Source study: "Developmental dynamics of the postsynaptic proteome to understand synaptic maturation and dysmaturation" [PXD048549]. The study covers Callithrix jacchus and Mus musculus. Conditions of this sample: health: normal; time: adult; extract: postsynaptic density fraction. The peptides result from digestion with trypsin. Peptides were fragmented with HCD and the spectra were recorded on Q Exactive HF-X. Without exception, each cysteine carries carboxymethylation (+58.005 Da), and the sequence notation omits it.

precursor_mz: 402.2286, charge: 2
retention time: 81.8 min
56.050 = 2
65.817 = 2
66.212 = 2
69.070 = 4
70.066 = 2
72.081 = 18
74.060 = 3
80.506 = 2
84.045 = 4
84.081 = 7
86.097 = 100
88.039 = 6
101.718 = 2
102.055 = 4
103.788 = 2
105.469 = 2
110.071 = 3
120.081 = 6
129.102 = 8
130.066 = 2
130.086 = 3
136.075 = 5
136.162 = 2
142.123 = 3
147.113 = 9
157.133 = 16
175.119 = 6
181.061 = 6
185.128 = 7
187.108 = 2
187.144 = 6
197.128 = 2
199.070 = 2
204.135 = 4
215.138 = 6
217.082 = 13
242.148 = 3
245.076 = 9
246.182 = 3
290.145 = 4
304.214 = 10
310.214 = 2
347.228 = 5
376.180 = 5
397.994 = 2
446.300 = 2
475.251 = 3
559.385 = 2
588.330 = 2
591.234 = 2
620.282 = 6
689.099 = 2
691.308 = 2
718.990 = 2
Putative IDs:
* DELVTVK, probability 98%
Modifications: none | Monoisotopic mass: 802.4436 Da | Error: -1.2 ppm | Cleavages seen: 5 of 6 | Stretches of unproven order: D1-E2
Annotated peaks: 72.081 imm. V | 74.060 imm. T | 84.045 imm. E-H2O | 84.081 imm. K-NH3 | 86.097 imm. L/I | 88.039 a1+ | 102.055 imm. E | 129.102 y1-H2O+ | 130.086 y1-NH3+ | 147.113 y1+ | 215.138 y4-NH3++ | 217.082 a2+ | 245.076 b2+ | 246.182 y2+ | 347.228 y3+ | 446.300 y4+ | 559.385 y5+